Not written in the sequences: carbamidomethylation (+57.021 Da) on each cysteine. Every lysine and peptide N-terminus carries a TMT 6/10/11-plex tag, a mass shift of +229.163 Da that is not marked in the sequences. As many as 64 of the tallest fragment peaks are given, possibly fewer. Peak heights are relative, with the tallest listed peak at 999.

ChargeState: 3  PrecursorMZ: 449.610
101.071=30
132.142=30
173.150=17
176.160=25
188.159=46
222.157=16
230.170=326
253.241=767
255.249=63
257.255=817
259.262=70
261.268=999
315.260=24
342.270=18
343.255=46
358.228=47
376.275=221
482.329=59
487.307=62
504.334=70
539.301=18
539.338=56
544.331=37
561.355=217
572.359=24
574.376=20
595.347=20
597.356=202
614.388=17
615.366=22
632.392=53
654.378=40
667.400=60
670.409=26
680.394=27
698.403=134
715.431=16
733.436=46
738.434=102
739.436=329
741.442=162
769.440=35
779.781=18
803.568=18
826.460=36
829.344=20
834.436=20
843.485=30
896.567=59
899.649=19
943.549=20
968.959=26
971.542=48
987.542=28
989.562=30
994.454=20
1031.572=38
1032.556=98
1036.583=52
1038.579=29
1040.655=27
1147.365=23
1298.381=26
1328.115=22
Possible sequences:
  IRDTAGQK - 99%
Molecular formula: C52[13C]8H105N15[15N]2O17
Protein: 6-phosphogluconate dehydrogenase, decarboxylating (MGAL_10B021916, A0A8B6H4C2)
Protein positions: 300-307
Species: Mytilus galloprovincialis
Ion assignments:
101.071=30 "imm. Q"
132.142=30 "unassigned"
173.150=17 "unassigned"
176.160=25 "unassigned"
188.159=46 "unassigned"
222.157=16 "unassigned"
230.170=326 "whole tag"
253.241=767 "unassigned"
255.249=63 "unassigned"
257.255=817 "unassigned"
259.262=70 "unassigned"
261.268=999 "unassigned"
315.260=24 "a1"
342.270=18 "unassigned"
343.255=46 "b1"
358.228=47 "unassigned"
376.275=221 "y1"
482.329=59 "b2-NH3"
487.307=62 "y2-NH3"
504.334=70 "y2"
539.301=18 "unassigned"
539.338=56 "unassigned"
544.331=37 "y3-NH3"
561.355=217 "y3"
572.359=24 "unassigned"
574.376=20 "unassigned"
595.347=20 "unassigned"
597.356=202 "b3-NH3"
614.388=17 "b3"
615.366=22 "y4-NH3"
632.392=53 "y4"
654.378=40 "unassigned"
667.400=60 "unassigned"
670.409=26 "unassigned"
680.394=27 "unassigned"
698.403=134 "b4-NH3"
715.431=16 "b4"
733.436=46 "y5"
738.434=102 "unassigned"
739.436=329 "unassigned"
741.442=162 "unassigned"
769.440=35 "b5-NH3"
779.781=18 "unassigned"
803.568=18 "unassigned"
826.460=36 "b6-NH3"
829.344=20 "unassigned"
834.436=20 "unassigned"
843.485=30 "b6"
896.567=59 "unassigned"
899.649=19 "unassigned"
943.549=20 "a7"
968.959=26 "unassigned"
971.542=48 "b7"
987.542=28 "y7-NH3"
989.562=30 "unassigned"
994.454=20 "unassigned"
1031.572=38 "unassigned"
1032.556=98 "unassigned"
1036.583=52 "unassigned"
1038.579=29 "unassigned"
1040.655=27 "unassigned"
1147.365=23 "unassigned"
1298.381=26 "unassigned"
1328.115=22 "unassigned"

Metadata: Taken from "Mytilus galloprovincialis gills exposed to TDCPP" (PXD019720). The sample derives from Mytilus galloprovincialis. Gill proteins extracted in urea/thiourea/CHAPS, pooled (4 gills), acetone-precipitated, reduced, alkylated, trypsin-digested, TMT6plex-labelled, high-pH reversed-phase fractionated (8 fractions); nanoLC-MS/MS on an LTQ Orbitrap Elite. Sample conditions: run type: fraction series; material: gills; mixed conditions: control, solvent control (acetone) and TDCPP 10 µg/L at 7 and 28 days; extract: high pH reversed-phase peptide fraction; fraction: fraction 5. Proteolysis: trypsin. Mass spectrometer: LTQ Orbitrap Elite.